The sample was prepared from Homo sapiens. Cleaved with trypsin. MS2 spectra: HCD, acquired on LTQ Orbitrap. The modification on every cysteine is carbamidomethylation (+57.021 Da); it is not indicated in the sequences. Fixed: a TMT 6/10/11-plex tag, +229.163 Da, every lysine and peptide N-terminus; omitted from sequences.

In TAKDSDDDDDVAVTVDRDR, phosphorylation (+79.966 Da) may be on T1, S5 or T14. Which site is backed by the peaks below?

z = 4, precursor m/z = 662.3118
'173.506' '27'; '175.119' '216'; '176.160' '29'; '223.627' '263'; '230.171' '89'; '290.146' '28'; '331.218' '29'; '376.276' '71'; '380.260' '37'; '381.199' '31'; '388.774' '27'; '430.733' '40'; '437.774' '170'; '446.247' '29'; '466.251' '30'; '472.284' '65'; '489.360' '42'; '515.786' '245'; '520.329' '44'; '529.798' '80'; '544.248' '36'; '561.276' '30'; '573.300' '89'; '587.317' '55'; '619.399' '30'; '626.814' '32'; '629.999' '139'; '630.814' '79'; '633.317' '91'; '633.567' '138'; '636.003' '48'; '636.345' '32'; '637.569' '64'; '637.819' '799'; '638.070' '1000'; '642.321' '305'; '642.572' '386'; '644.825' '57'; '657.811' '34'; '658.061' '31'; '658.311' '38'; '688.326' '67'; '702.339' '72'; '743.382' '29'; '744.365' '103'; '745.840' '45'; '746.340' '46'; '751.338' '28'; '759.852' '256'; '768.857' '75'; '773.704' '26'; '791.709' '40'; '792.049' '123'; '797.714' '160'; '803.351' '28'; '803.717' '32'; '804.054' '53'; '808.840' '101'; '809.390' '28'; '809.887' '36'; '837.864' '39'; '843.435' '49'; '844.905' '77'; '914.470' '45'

On the basis of b1 at 331.218, b3++ at 380.260 and b4++ at 437.774, the site that fits is S5, not T1. y9++ at 515.786, y10++ at 573.300 and b10++ at 808.840 can be explained by S5 but not by T14. The modification is assigned to S5: TAKDS(ph)DDDDDVAVTVDRDR.

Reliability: very strong
Peak assignments: y1 (175.119); y3++ (223.627); tag ion (230.171); y2 (290.146); b1 (331.218); b3++ (380.260); y6++ (381.199); y7++ (430.733); b4++ (437.774); y3 (446.247); y8++ (466.251); b5-H3PO4++ (472.284); y9++ (515.786); b6-H3PO4++ (529.798); y4-NH3 (544.248); y4 (561.276); y10++ (573.300); b7-H3PO4++ (587.317); y11++ (630.814); precursor-H3PO4++++ (637.819); precursor-H3PO4++++ isotope (638.070); b8-H3PO4++ (644.825); precursor-H2O++++ (657.811); precursor-NH3++++ (658.061); precursor-NH3++++ isotope (658.311); y12++ (688.326); b9-H3PO4++ (702.339); y6-H2O (743.382); y6-NH3 (744.365); y13++ (745.840); y13++ isotope (746.340); b10-H3PO4++ (759.852); y14++ (803.351); b10++ (808.840); b11-H3PO4++ (809.390); b11-H3PO4++ isotope (809.887); y15-H3PO4++ (837.864); y7-NH3 (843.435); b12-H3PO4++ (844.905); y8-NH3 (914.470)